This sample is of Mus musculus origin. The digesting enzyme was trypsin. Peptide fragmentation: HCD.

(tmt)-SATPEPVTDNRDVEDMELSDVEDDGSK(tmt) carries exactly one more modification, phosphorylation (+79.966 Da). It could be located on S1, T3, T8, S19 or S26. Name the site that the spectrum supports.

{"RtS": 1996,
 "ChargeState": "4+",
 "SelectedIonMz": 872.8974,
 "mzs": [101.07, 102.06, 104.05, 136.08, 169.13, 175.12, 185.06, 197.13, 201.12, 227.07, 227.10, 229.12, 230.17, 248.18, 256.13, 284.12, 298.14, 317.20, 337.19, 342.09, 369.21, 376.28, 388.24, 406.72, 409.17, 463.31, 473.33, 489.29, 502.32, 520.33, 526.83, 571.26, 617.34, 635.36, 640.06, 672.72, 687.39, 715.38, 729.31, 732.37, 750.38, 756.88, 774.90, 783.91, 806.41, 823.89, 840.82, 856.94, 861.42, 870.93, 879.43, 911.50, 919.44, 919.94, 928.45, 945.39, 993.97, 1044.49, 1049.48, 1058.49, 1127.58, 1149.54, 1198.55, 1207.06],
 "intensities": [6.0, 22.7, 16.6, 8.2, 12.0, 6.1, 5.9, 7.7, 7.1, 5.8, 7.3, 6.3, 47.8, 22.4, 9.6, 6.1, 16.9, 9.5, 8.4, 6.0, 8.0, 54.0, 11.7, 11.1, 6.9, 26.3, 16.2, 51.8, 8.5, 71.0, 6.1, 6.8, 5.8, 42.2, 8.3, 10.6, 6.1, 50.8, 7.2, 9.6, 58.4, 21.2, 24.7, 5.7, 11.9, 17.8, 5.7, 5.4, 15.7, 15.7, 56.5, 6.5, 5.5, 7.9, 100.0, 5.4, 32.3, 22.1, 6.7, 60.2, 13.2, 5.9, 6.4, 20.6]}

Ion(s) y3 at 520.33, y5 at 750.38 and y6 at 879.43: match for S19, no match for S26. Evidence: b15^2+ at 928.45, b16^2+ at 993.97 and b17^2+ at 1058.49. Fits S19. Does not fit T8. The observation of b3 at 489.29, b15^2+ at 928.45 and b17^2+ at 1058.49 is consistent with S19 and inconsistent with T3. The site turns out to be S19: (tmt)-SATPEPVTDNRDVEDMELS(ph)DVEDDGSK(tmt).

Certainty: confident, 99%
Annotated peaks:
* 376.28 = y1
* 463.31 = y2
* 520.33 = y3
* 635.36 = y4
* 750.38 = y5
* 879.43 = y6
* 317.20 = b1
* 388.24 = b2
* 489.29 = b3
* 715.38 = b5
* 911.50 = b7
* 1127.58 = b9
* 756.88 = b12^2+
* 806.41 = b13^2+
* 870.93 = b14^2+
* 928.45 = b15^2+
* 993.97 = b16^2+
* 1058.49 = b17^2+
* 502.32 = y3-H2O
* 617.34 = y4-H2O
* 732.37 = y5-H2O
* 861.42 = y6-H2O
* 919.44 = b15-H2O^2+
* 919.94 = b15-NH3^2+
* 1049.48 = b17-H2O^2+
* 1149.54 = b19-H3PO4^2+
* 1207.06 = b20-H3PO4^2+
* 687.39 = a5
* 169.13 = int(PV-CO)
* 197.13 = int(PV)
* 201.12 = int(VT)
* 227.10 = int(PE)
* 229.12 = int(VE)
* 102.06 = immonium E
* 104.05 = immonium M
* 230.17 = whole tag